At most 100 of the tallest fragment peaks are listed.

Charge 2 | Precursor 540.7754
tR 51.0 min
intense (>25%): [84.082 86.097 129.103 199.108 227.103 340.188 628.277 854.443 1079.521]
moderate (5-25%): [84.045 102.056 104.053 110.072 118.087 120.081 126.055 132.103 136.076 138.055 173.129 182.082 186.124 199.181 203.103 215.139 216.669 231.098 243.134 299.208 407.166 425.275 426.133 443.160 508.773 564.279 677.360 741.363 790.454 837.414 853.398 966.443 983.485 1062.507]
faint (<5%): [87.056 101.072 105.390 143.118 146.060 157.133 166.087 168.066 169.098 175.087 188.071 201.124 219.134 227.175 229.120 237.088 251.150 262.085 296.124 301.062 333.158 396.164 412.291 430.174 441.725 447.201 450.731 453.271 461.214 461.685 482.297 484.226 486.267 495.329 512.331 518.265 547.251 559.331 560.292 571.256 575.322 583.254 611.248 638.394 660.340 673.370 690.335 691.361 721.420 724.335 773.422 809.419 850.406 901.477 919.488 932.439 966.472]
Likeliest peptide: PELLGKM(ox)NY 99%
Modified residues: oxidation on M7 | Formula: C48H77N11O15S | Mass error: +3.8 ppm | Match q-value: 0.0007 | From protein: N-acetylglucosamine-6-sulfatase (GNS, P15586) | Residues: 497-505 | Protein's organism: Homo sapiens | Precursor neutral mass: 1079.536 Da
Fragment annotation: 84.045 = imm. E-H2O | 84.082 = imm. K-NH3 | 86.097 = imm. L/I | 87.056 = imm. N | 102.056 = imm. E | 104.053 = imm. M | 136.076 = imm. Y | 182.082 = y1 | 186.124 = internal GK | 199.108 = a2 | 199.181 = internal LL-CO | 215.139 = internal EL-CO | 227.103 = b2 | 227.175 = internal LL | 243.134 = internal EL | 262.085 = internal M(ox)N | 296.124 = y2 | 299.208 = internal LGK | 333.158 = internal GKM(ox) | 340.188 = b3 | 412.291 = internal LLGK | 425.275 = a4 | 426.133 = y3-NH3 | 441.725 = b8-NH3 2+ | 443.160 = y3 | 447.201 = internal GKM(ox)N | 453.271 = b4 | 508.773 = precursor-CH4SO 2+ | 564.279 = y5-CH4SO | 571.256 = y4 | 611.248 = y5-NH3 | 628.277 = y5 | 638.394 = b6 | 677.360 = y6-CH4SO | 724.335 = y6-NH3 | 741.363 = y6 | 837.414 = y7-NH3 | 854.443 = y7 | 919.488 = y8-CH4SO | 966.472 = y8-NH3 | 983.485 = y8

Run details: The sample was taken from Homo sapiens. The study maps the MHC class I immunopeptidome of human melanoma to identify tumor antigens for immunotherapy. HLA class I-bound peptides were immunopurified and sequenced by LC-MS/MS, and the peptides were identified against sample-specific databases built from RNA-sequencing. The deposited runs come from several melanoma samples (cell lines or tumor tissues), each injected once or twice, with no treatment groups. Sample conditions: extract: MHC class I immunoprecipitated peptides. Sample preparation did not include digestion with a protease. Instrument of acquisition: orbitrap.